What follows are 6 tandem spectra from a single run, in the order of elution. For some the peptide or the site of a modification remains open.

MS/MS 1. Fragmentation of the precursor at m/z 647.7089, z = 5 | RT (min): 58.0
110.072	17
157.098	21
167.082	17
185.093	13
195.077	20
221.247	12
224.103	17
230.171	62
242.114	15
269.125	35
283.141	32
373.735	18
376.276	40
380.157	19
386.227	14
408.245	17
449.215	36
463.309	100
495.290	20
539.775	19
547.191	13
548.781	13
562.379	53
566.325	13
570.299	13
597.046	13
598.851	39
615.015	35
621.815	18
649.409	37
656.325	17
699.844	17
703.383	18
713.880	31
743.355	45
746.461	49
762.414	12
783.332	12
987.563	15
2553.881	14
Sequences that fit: {"(tmt)-GAHAHS(ph)GPTSAGSSSVPS(ph)PGQPGSPSVSK(tmt) at M+1": "very low, 15%", "(tmt)-GAHAHSGPTS(ph)AGSSSVPS(ph)PGQPGSPSVSK(tmt) at M+1": "very low, 15%", "(tmt)-GAHAHSGPT(ph)SAGSSSVPS(ph)PGQPGSPSVSK(tmt) at M+1": "very low, 10%", "(tmt)-GAHAHS(ph)GPTSAGSSS(ph)VPSPGQPGSPSVSK(tmt) at M+1": "very low, 5%"}
Positional isomers that this scan does not fully resolve.
Peak identities (first sequence): H immonium (110.072), int SP-CO (157.098), int SP-H2O (167.082), int SP (185.093), int PGS-H2O (224.103), tag ion (230.171), int PGS (242.114), int PGQ (283.141), y(5)^2 (373.735), y(1) (376.276), y(6)-H2O^2 (408.245), y(2) (463.309), b(3) (495.290), int PS(ph)PGQ (547.191), y(3) (562.379), b(4) (566.325), b(12)-H3PO4^2 (621.815), y(4) (649.409), b(5) (703.383), y(5) (746.461), y(8) (987.563)

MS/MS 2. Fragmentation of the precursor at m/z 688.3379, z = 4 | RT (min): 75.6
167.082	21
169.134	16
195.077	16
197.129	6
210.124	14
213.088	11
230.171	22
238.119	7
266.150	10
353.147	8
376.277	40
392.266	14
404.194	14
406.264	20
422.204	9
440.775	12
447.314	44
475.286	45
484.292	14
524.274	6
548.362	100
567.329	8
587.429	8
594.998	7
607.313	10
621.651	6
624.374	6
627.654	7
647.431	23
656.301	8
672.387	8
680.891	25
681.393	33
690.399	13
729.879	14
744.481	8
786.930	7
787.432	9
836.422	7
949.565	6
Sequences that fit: {"(tmt)-K(tmt)SHS(ph)S(ph)PSLNPDAS(ph)PVTAK(tmt)": "low, 50%", "(tmt)-K(tmt)SHS(ph)S(ph)PS(ph)LNPDASPVTAK(tmt)": "very low, 15%", "(tmt)-K(tmt)SHS(ph)SPS(ph)LNPDAS(ph)PVTAK(tmt)": "very low, 15%", "(tmt)-K(tmt)SHSS(ph)PS(ph)LNPDAS(ph)PVTAK(tmt)": "very low, 10%"}
Positional isomers that this scan does not fully resolve.
Peak identities (first sequence): int PV-CO (169.134), int PV (197.129), int PD (213.088), tag ion (230.171), y(1) (376.277), b(3)^2 (406.264), b(4)-H3PO4^2 (440.775), y(2) (447.314), b(5)-H3PO4^2 (524.274), y(3) (548.362), b(1) (587.429), y(4) (647.431), b(7)-H2O^2 (656.301), b(9)-H3PO4^2 (729.879), y(5) (744.481)

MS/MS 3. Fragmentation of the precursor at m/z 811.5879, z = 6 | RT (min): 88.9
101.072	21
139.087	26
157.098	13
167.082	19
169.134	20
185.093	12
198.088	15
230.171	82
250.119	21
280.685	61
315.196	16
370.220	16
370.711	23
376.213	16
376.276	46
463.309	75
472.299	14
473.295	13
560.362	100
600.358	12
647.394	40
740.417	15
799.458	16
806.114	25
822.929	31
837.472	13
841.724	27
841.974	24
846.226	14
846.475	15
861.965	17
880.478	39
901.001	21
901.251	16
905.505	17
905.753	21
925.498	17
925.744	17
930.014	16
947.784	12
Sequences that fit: {"(tmt)-LEQEQEGEK(tmt)DIATEK(tmt)PGS(ph)PVK(tmt)ST(ph)PAS(ph)PVQSPSK(tmt)": "very low, 30%", "(tmt)-LEQEQEGEK(tmt)DIATEK(tmt)PGS(ph)PVK(tmt)S(ph)TPAS(ph)PVQSPSK(tmt)": "very low, 10%", "(tmt)-LEQEQEGEK(tmt)DIATEK(tmt)PGSPVK(tmt)S(ph)T(ph)PAS(ph)PVQSPSK(tmt)": "very low, 10%", "(tmt)-LEQEQEGEK(tmt)DIAT(ph)EK(tmt)PGS(ph)PVK(tmt)STPAS(ph)PVQSPSK(tmt)": "very low, 5%"}
Positional isomers that this scan does not fully resolve.
Peak identities (first sequence): Q immonium (101.072), int SP-CO (157.098), int SP-H2O (167.082), int SP (185.093), tag ion (230.171), y(3)^2 (280.685), y(4)-H2O^2 (315.196), y(1) (376.276), y(2) (463.309), b(2) (472.299), int K(tmt)D (473.295), y(3) (560.362), b(3) (600.358), y(4) (647.394), b(15)^3 (806.114), b(10)^2 (822.929)

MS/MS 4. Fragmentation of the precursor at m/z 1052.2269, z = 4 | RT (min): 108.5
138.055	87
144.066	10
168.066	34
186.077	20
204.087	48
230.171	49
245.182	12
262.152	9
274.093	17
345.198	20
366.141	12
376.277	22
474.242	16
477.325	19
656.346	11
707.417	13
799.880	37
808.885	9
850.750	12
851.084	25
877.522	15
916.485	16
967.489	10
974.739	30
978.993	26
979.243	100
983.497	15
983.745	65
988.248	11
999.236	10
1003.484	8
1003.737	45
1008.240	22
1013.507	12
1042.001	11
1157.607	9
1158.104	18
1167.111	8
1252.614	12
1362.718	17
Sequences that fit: {"(tmt)-DELSLEDSSRGES(ph)PVTADVS(ph)RGS(ph)PEC(cam)VGLTETK(tmt)": "very low, 15%", "(tmt)-DELS(ph)LEDSSRGES(ph)PVTADVSRGS(ph)PEC(cam)VGLTETK(tmt)": "very low, 10%", "(tmt)-DELSLEDSSRGES(ph)PVT(ph)ADVSRGS(ph)PEC(cam)VGLTETK(tmt)": "very low, 10%", "(tmt)-DELS(ph)LEDSSRGESPVTADVS(ph)RGS(ph)PEC(cam)VGLTETK(tmt)": "very low, 10%"}
Positional isomers that this scan does not fully resolve.
Peak identities (first sequence): tag ion (230.171), b(1) (345.198), y(1) (376.277), b(2) (474.242), y(2) (477.325), b(4)-H2O (656.346), y(4) (707.417), b(13)-H3PO4^2 (808.885), y(6) (877.522), b(6) (916.485), b(7)-H2O (1013.507), y(10) (1362.718)

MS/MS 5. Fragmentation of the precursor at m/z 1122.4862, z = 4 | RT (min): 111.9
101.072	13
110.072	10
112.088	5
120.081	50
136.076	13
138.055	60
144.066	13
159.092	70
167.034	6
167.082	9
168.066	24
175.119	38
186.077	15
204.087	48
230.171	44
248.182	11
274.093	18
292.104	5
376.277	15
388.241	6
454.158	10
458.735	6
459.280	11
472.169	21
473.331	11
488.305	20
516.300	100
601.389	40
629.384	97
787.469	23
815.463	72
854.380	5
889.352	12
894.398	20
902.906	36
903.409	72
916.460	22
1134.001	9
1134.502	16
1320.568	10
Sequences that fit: {"(tmt)-TGQIWPSDGDSTFQGEADSSFGT(ph)PPGYGC(cam)AADQAEEQRR at M+2": "very low, 15%", "(tmt)-TGQIWPS(ph)DGDSTFQGEADSSFGTPPGYGC(cam)AADQAEEQRR at M+2": "very low, 15%", "(tmt)-TGQIWPSDGDS(ph)TFQGEADSSFGTPPGYGC(cam)AADQAEEQRR at M+2": "very low, 10%", "(tmt)-TGQIWPSDGDSTFQGEADS(ph)SFGTPPGYGC(cam)AADQAEEQRR at M+2": "very low, 5%"}
Positional isomers that this scan does not fully resolve.
Peak identities (first sequence): Q immonium (101.072), R-NH3 immonium (112.088), F immonium (120.081), Y immonium (136.076), W immonium (159.092), y(1) (175.119), tag ion (230.171), b(2) (388.241), y(7)^2 (458.735), y(3) (459.280), int PSDGD (472.169), a(3) (488.305), b(3) (516.300), a(4) (601.389), b(4) (629.384), a(5) (787.469), b(5) (815.463), y(15)^2 (854.380), y(16)-NH3^2 (894.398), y(16)^2 (902.906), y(16)^2 13C (903.409), y(7) (916.460)

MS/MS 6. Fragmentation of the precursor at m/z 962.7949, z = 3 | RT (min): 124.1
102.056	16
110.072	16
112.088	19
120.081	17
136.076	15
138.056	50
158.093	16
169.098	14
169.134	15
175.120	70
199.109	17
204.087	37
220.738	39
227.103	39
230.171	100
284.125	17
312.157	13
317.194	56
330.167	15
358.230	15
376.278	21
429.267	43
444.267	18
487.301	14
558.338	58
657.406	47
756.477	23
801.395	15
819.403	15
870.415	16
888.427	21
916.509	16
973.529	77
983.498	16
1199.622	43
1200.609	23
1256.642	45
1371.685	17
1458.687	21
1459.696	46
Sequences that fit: {"(tmt)-GAASSTDS(ph)LDTLSN(deam)GPEGC(cam)VVAAVAAR": "medium, 80%", "(tmt)-GAASSTDS(ph)LDTLSNGPEGC(cam)VVAAVAAR at M+1": "very low, 5%"}
Deamidation and a 13C precursor both add about 1 Da.
Peak identities (first sequence): E immonium (102.056), R-NH3 immonium (112.088), y(1)-NH3 (158.093), y(1) (175.120), int PE-CO (199.109), int PE (227.103), tag ion (230.171), int GPE (284.125), int LDT-H2O (312.157), y(3) (317.194), int LDT (330.167), b(2) (358.230), b(3) (429.267), y(5) (487.301), y(6) (558.338), y(7) (657.406), y(8) (756.477), b(7)-H2O (801.395), b(7) (819.403), b(8)-H3PO4 (888.427), y(9) (916.509), y(10) (973.529), y(12) (1199.622), y(13) (1256.642), y(14) (1371.685)

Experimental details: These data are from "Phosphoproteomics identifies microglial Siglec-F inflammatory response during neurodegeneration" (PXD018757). Source organism: Mus musculus. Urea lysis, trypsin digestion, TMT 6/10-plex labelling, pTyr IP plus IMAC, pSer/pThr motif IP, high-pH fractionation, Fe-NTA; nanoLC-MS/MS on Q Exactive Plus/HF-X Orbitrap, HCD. The sample: method: TMT labelled, phosphopeptide enrichment, LC-MS/MS. Digested with trypsin. The fragments were produced by HCD.